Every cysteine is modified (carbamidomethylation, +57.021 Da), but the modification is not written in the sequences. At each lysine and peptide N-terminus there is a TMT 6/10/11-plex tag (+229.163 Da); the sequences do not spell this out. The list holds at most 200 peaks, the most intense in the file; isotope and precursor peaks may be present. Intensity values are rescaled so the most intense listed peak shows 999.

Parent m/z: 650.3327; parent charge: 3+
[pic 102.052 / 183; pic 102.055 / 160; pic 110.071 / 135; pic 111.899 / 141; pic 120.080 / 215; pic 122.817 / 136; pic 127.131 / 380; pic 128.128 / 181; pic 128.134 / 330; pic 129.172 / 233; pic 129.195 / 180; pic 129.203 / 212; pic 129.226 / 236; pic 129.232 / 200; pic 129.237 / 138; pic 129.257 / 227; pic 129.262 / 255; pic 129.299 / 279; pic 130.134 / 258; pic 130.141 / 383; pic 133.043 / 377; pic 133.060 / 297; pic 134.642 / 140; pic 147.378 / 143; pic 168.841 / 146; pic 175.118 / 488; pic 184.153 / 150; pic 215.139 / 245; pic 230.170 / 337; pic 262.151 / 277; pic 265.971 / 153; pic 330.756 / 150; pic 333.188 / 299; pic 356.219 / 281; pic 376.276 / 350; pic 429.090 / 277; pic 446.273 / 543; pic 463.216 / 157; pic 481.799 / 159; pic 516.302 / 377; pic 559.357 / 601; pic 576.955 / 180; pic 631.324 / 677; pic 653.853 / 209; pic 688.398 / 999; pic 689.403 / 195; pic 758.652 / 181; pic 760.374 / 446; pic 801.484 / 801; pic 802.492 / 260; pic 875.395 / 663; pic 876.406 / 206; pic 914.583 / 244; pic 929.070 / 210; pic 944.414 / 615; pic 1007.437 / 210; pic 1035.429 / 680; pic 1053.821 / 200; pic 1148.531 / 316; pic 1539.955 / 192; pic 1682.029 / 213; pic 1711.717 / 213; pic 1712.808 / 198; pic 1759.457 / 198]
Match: GAGTDEN[Deamidated]CLIEILASR
Conf.: 99%
Chemical formula: C78[13C]4H138N21[15N]O30S
Calculated monoisotopic mass: 1947.9774 Da
Precursor mass error: -0.6 ppm
Share of listed intensity explained: 59%
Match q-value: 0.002
Observed mass: 1947.976 Da
Order not fixed by the main ion series: G1-T4
Fragment matches:
- 102.055: imm E
- 127.131: reporter
- 128.128: reporter
- 128.134: reporter
- 130.134: reporter
- 130.141: reporter
- 133.043: imm C(cam)
- 175.118: y1
- 230.170: tag ion
- 262.151: y2
- 333.188: y3
- 356.219: internal LIE
- 446.273: y4
- 516.302: b4
- 559.357: y5
- 631.324: b5
- 688.398: y6
- 689.403: y6 isotope
- 760.374: b6
- 801.484: y7
- 802.492: y7 isotope
- 875.395: b7
- 876.406: b7 isotope
- 914.583: y8
- 1007.437: a8
- 1035.429: b8
- 1148.531: b9

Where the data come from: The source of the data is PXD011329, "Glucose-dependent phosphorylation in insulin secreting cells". This one is from Rattus norvegicus. Sample conditions: strain: INS-1E; material: cell lysate; medium: Krebs-Ringer bicarbonate HEPES buffer; multiplexed conditions: high glucose 16.7 mM and low glucose 2.5 mM at 5, 30 and 60 min. Enzyme used for proteolysis: trypsin. Acquisition instrument: LTQ Orbitrap Elite.